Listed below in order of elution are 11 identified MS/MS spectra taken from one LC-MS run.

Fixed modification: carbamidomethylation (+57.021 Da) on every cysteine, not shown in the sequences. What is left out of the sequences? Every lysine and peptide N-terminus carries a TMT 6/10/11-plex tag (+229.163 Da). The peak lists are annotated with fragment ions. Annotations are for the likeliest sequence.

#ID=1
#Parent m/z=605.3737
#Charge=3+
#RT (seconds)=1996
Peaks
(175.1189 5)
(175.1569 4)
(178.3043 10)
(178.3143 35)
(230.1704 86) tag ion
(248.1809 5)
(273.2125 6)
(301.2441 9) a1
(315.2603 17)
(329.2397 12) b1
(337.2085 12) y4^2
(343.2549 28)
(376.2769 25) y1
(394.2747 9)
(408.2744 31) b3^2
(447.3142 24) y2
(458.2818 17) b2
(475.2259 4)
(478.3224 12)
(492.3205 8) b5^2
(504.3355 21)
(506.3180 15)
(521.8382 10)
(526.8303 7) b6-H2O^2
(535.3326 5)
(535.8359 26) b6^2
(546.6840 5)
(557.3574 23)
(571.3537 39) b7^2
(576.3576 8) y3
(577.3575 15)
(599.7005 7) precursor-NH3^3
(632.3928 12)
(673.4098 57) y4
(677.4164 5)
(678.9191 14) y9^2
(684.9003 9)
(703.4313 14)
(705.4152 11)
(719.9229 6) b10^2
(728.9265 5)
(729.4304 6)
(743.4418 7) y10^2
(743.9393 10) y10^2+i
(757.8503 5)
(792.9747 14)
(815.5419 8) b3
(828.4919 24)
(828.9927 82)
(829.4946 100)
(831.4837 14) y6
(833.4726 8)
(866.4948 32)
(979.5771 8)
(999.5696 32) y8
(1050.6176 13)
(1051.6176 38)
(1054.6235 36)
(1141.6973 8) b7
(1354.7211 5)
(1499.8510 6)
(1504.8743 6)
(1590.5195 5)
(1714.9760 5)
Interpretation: VEKPASAPEAK - 0.99
Bonds covered: 9 of 10
Residues the ladder does not order: P4-A5
Apparently also in the isolation window: IYAQGAK [z=2] - 504.3355 [y3]; 506.3180 [b2]; 577.3575 [b3]; 632.3928 [y4]; 703.4313 [y5]; 705.4152 [b4]; 833.4726 [b6]; 866.4948 [y6]

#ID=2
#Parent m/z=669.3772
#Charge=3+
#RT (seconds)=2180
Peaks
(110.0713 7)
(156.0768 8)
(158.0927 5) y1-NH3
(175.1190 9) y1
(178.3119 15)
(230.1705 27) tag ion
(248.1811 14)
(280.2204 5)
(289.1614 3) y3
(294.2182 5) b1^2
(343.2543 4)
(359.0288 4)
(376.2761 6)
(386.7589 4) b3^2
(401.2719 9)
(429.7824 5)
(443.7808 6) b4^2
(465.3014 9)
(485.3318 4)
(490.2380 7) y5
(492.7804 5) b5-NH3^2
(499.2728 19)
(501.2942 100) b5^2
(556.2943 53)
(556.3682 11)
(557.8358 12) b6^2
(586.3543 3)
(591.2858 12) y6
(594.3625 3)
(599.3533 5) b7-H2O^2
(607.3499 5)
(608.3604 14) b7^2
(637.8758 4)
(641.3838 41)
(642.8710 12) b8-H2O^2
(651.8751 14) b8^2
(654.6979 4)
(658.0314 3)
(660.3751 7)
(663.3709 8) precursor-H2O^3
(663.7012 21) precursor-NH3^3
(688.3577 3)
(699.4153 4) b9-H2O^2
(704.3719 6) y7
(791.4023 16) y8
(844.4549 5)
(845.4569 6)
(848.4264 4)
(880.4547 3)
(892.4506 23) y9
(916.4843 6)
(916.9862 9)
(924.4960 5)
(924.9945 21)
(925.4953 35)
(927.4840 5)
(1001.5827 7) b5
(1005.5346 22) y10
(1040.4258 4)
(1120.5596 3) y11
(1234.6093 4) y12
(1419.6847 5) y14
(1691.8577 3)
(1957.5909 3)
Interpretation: KANNDITSITSNGGR - 0.90
Bonds covered: 11 of 14
Residues the ladder does not order: A2-N3, S11-N12

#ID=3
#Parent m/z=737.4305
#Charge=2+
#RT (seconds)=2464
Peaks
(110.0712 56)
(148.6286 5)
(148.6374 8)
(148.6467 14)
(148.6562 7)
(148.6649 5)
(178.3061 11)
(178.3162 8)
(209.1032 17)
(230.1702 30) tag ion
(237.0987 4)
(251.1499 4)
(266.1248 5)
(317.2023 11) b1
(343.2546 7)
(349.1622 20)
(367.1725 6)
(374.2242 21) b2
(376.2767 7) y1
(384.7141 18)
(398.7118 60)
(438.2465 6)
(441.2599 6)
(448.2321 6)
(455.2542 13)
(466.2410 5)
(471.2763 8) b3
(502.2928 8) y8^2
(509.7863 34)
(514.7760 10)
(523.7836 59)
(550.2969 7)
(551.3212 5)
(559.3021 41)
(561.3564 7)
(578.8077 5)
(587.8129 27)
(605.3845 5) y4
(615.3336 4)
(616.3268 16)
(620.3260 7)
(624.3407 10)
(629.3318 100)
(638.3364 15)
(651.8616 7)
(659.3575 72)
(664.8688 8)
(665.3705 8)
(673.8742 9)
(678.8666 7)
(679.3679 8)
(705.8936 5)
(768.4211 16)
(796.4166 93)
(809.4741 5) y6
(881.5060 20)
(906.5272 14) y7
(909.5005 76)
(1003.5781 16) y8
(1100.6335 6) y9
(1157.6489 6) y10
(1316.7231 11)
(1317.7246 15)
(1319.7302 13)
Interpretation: SGPPPGFTGAK - 0.90
Bonds covered: 7 of 10
Residues the ladder does not order: G6-F7, T8-A10

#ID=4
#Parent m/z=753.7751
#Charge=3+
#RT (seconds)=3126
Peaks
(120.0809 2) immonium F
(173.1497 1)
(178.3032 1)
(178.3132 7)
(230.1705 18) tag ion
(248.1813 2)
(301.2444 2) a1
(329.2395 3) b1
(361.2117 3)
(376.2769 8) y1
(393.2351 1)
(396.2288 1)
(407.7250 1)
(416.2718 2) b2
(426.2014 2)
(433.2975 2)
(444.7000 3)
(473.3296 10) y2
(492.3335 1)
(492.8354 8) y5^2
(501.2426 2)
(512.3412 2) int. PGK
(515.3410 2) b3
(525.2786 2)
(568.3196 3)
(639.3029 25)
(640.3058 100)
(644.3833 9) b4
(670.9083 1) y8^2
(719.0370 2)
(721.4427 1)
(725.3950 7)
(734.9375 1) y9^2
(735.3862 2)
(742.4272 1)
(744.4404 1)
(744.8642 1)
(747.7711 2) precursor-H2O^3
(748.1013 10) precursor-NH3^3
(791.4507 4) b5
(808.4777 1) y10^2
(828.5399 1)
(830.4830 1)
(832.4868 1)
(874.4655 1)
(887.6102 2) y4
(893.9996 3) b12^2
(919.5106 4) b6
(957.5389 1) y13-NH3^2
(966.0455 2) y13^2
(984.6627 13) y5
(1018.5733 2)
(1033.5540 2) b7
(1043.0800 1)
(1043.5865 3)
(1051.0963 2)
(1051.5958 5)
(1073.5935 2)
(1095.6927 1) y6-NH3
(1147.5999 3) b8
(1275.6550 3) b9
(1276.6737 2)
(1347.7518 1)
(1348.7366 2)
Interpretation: VSVEFQNNQPGKPK - 0.99
Bonds covered: 12 of 13
Taxon: Arabidopsis thaliana
Residues the ladder does not order: G11-K12

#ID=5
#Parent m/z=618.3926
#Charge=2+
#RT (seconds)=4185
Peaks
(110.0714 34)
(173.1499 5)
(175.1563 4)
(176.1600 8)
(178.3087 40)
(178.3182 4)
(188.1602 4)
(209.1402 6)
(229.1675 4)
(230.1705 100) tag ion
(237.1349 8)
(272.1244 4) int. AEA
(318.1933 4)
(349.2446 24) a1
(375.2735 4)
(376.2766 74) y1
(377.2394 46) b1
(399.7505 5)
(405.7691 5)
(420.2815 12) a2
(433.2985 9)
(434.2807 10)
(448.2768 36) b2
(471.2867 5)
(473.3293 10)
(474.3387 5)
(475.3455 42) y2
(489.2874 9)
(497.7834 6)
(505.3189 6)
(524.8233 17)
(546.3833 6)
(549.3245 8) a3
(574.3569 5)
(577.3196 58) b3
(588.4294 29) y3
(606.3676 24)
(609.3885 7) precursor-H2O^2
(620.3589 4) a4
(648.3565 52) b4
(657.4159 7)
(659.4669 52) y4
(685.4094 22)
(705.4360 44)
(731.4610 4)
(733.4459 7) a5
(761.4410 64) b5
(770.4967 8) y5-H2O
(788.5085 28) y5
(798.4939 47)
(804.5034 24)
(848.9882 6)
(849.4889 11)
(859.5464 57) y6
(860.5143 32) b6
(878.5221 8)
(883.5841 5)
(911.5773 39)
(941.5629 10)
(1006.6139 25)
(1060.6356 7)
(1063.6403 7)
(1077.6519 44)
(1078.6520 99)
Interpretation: FAEALVK - 0.99
Bonds covered: 6 of 6
Residues the ladder does not order: none
Apparently also in the isolation window: TTGPVLIHVVTEK [z=3] - 489.2874 [b3]; 505.3189 [y2]; 606.3676 [y3]; 685.4094 [b5]; 705.4360 [y4]; 798.4939 [b6]; 804.5034 [y5]; 911.5773 [b7]; 941.5629 [y6]

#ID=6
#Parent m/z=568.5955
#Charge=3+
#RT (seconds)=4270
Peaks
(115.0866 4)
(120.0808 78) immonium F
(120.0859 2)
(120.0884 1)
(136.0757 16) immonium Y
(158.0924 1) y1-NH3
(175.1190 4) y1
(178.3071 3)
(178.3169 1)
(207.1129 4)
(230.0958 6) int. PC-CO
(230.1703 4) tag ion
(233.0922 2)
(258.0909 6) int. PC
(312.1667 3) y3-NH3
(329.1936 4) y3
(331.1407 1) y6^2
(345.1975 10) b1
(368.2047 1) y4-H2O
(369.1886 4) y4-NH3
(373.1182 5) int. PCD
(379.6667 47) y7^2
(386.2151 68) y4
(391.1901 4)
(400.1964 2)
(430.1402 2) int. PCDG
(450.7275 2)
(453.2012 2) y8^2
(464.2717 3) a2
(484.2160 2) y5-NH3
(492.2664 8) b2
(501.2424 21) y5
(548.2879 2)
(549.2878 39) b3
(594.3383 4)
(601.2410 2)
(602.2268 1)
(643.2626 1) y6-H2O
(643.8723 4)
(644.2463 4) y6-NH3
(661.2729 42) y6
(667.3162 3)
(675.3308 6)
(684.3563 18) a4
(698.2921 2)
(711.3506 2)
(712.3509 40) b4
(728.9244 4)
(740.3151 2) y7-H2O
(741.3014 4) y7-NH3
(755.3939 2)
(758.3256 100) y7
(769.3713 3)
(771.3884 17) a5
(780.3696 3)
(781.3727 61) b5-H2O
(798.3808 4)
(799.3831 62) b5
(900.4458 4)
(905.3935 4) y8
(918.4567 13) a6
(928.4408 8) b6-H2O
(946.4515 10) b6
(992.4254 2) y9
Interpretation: DFGYSFPCDGPGR - 0.99
Bonds covered: 11 of 12
Residues the ladder does not order: P11-G12

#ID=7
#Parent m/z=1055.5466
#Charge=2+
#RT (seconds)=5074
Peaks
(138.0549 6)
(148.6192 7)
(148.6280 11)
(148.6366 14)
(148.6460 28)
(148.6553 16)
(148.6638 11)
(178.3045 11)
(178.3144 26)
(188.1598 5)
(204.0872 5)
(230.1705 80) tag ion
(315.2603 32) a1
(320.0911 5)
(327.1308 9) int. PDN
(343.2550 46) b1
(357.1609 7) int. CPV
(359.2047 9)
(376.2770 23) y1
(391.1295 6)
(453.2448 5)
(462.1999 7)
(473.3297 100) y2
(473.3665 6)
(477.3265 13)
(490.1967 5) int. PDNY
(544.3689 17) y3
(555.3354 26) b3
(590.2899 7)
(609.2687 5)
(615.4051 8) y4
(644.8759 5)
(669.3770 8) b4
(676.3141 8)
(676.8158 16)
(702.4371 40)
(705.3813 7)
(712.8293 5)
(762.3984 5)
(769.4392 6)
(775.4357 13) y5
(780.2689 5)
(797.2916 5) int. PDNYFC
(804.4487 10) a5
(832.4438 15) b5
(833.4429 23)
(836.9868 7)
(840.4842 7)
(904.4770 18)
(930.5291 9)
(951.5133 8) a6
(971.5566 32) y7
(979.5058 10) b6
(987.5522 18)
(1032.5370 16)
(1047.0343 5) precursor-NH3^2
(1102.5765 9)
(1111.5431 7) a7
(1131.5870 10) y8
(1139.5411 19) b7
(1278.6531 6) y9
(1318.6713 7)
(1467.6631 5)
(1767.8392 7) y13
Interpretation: LPDNYFCPVCAAPK - 0.99
Bonds covered: 11 of 13
Residues the ladder does not order: P2-D3, P8-V9

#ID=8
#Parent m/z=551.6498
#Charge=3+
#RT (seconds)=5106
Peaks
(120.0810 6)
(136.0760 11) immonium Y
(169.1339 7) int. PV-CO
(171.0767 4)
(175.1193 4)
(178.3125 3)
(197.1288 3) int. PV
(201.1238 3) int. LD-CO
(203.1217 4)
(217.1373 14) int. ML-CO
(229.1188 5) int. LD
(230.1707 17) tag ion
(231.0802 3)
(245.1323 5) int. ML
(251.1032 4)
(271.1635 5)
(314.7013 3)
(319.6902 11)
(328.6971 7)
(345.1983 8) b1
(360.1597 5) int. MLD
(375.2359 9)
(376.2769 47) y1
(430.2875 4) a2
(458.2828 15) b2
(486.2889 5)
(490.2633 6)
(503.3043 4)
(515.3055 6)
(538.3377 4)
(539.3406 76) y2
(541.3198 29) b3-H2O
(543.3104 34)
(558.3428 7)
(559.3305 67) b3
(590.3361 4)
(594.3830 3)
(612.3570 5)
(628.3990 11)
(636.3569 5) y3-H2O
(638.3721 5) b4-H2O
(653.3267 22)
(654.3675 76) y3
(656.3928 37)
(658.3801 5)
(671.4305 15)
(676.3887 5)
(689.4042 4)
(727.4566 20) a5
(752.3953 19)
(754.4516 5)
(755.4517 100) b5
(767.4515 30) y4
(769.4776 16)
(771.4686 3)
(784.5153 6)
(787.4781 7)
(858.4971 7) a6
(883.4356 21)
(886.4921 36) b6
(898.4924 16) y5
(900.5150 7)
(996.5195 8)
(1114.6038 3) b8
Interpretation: DITPVMLDYK - 0.99
Bonds covered: 8 of 9
Residues the ladder does not order: P4-V5

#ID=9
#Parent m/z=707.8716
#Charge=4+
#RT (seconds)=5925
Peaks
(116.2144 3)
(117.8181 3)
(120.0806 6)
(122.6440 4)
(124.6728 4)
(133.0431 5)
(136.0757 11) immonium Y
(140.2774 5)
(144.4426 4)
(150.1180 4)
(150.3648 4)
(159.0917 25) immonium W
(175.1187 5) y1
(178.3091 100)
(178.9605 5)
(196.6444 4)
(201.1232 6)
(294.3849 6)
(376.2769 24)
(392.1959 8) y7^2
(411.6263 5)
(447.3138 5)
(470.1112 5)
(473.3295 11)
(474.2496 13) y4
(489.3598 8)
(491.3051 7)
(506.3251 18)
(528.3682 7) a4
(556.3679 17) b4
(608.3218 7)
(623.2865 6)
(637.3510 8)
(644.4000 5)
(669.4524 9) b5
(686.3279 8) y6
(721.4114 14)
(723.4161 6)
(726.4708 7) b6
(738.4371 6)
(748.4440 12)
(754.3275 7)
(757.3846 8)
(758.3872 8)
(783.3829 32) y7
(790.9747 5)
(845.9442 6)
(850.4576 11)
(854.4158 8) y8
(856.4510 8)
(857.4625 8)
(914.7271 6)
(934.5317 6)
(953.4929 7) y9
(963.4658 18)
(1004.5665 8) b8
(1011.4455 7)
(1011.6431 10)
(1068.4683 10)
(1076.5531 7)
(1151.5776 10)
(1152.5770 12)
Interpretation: IGGVIGYDNTLWNGSVVAPPDAPMR - 0.90
Bonds covered: 10 of 24
Taxon: Arabidopsis thaliana
Residues the ladder does not order: I1-V4, Y7-D8, N9-V16, P20-D21, A22-M24

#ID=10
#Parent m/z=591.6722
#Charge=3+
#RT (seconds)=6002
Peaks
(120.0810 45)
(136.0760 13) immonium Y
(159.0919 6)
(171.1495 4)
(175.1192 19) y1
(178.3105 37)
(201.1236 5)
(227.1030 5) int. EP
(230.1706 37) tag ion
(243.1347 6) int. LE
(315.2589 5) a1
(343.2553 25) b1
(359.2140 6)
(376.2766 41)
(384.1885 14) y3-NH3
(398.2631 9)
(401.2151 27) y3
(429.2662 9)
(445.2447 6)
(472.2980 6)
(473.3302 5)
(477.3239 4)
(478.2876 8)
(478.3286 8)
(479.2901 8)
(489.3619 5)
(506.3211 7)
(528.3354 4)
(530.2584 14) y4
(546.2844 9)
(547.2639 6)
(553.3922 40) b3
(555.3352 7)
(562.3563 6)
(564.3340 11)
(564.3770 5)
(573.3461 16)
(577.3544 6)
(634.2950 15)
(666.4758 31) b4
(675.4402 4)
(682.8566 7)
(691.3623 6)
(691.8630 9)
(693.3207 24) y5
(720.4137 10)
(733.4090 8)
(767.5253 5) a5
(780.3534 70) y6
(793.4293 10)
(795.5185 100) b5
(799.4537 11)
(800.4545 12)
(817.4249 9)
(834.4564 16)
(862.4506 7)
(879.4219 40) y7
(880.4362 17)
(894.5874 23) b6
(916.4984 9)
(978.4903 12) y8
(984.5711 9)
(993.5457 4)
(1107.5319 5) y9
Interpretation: LPLLEVVSYEPER - 0.99
Bonds covered: 10 of 12
Residues the ladder does not order: P2-L3, P11-E12

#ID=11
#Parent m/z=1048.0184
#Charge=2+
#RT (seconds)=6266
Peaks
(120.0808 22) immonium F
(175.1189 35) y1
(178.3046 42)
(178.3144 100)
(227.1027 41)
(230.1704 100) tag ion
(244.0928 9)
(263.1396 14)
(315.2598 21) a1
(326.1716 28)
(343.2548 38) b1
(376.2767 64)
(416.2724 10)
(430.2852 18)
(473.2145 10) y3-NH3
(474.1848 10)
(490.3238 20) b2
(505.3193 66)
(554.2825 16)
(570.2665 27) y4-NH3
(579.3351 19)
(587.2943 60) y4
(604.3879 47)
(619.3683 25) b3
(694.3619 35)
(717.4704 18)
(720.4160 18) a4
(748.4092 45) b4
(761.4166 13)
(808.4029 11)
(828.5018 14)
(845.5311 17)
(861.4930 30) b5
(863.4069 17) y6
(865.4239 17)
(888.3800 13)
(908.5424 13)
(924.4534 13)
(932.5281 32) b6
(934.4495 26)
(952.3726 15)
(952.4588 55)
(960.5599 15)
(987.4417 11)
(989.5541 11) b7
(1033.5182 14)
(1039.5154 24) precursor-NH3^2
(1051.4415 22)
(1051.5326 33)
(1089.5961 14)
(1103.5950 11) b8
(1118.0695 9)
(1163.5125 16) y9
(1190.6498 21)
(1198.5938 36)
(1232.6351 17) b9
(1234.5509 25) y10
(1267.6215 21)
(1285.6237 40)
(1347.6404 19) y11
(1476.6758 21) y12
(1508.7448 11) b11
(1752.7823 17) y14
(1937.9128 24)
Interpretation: LFEEIAGNEFEPWER - 0.99
Bonds covered: 11 of 14
Taxon: Arabidopsis thaliana
Residues the ladder does not order: F10-E11, P12-E14

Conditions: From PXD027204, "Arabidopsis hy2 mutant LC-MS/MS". Sampled organism(s): Arabidopsis thaliana. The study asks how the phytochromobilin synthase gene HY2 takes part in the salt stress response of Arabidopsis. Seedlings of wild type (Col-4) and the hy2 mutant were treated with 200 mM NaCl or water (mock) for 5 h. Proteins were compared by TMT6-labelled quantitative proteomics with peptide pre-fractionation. Conditions of this sample: strain: Col-4; material: seedlings; genotype: wild type; medium: half-strength Murashige and Skoog, 1% sucrose, agar; fraction: 5. Peptides were generated by digestion with trypsin. The instrument in this experiment was Orbitrap Fusion Lumos; ions were fragmented by HCD.